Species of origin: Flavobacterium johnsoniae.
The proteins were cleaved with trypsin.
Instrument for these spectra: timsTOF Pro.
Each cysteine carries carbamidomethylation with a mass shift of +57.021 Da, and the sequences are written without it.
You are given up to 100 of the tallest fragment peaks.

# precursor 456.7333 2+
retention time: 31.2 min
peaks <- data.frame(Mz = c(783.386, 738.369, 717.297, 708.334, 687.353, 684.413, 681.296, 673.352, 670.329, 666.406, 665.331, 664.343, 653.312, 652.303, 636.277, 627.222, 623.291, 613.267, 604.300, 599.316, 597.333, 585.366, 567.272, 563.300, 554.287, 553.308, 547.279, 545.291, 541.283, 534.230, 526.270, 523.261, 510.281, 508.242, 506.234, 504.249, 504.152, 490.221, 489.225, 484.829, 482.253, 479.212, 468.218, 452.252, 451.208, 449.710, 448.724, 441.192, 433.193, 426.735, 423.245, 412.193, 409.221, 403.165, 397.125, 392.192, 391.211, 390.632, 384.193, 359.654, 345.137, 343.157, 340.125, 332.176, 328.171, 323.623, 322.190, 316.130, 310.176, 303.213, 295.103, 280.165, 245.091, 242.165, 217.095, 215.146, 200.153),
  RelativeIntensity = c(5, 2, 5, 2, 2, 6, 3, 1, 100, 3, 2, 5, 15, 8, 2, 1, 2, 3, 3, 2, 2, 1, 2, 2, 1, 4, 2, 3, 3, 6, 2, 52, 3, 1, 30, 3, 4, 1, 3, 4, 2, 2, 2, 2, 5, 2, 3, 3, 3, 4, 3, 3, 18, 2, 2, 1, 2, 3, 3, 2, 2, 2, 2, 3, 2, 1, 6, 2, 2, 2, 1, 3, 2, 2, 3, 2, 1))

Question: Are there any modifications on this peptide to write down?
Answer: No reportable modification.

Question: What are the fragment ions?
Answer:
322.190  y2
391.211  y3-H2O
392.192  y3-NH3
409.221  y3
504.249  b4
506.234  y4-NH3
523.261  y4
653.312  y5-NH3
670.329  y5

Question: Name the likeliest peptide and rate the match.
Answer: EIFNSFR, probability 0.95

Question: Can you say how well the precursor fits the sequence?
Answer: Calculated m/z 456.7323 implies an error of +2.1 ppm.

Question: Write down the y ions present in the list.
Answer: y2, y3, y4 and y5.